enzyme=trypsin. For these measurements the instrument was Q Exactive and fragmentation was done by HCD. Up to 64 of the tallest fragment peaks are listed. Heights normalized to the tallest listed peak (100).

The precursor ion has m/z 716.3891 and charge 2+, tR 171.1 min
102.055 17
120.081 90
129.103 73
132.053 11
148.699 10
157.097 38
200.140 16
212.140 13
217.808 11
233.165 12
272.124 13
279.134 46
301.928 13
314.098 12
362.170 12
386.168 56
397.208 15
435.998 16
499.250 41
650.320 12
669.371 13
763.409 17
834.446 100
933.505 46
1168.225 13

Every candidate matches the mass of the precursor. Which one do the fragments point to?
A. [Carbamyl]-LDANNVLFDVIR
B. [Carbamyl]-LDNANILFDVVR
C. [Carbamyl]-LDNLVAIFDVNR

C: [Carbamyl]-LDNLVAIFDVNR. Matching the b and y ions to the spectrum gives 2 for A, 3 for B and 8 for C.

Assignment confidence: 0.90
Explained peaks: 120.081 [Imm-F] | 129.103 [a1] | 157.097 [b1] | 272.124 [b2] | 362.170 [FDV internal] | 386.168 [b3] | 499.250 [b4] | 650.320 [y5] | 763.409 [y6] | 834.446 [y7] | 933.505 [y8]